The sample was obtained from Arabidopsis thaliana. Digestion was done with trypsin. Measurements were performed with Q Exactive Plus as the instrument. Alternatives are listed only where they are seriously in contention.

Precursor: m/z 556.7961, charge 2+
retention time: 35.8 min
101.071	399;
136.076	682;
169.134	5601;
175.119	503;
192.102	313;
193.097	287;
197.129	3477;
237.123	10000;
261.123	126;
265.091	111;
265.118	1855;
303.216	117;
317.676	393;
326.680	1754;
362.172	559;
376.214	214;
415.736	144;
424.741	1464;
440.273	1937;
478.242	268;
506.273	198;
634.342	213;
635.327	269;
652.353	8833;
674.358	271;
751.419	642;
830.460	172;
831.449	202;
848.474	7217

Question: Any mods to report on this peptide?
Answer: No, nothing to report.

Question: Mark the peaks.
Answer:
y1: 175.12
y2: 303.22
y3: 440.27
y5: 652.35
y5++: 326.68
y6: 751.42
y6++: 376.21
y7: 848.47
y7++: 424.74
y8++: 506.27
b2: 265.12
b3: 362.17
y5-H2O: 634.34
y5-NH3: 635.33
y5-H2O++: 317.68
y7-H2O: 830.46
y7-NH3: 831.45
y7-H2O++: 415.74
a2: 237.12
internal-PV-CO: 169.13
internal-PV: 197.13
internal-YP: 261.12
internal-PDHK: 478.24
internal-PVPDHK: 674.36
imm(Y): 136.08

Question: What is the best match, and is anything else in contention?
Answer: TYPVPDHKR
Reliability: firm, 99%
Could also be: none close

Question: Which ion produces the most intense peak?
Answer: The ion at m/z 237.123 is a2, corresponding to the first 2 residues (TY), charge 1+, minus CO.

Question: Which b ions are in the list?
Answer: b2 and b3.